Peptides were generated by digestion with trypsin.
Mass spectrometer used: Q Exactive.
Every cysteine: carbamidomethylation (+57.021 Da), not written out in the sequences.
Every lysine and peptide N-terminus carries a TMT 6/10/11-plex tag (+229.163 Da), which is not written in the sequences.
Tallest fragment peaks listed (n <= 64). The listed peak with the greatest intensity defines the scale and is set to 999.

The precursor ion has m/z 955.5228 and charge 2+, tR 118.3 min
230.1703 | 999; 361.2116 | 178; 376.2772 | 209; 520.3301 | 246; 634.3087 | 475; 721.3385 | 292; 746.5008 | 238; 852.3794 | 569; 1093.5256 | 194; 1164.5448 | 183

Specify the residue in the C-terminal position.
Lysine, symbol K.

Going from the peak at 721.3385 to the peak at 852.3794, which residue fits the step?
A residue mass of 131.0405, that of methionine (M), matches the observed gap of 131.0409.

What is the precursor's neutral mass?
First m/z − 1.00728, then × 2: 1909.031 Da.

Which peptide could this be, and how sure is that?
MSADSMLQALLGSK (confidence 99%)

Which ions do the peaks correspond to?
376.2772 y1, 520.3301 y3, 746.5008 y5, 361.2116 b1, 634.3087 b4, 721.3385 b5, 852.3794 b6, 1093.5256 b8, 230.1703 tag ion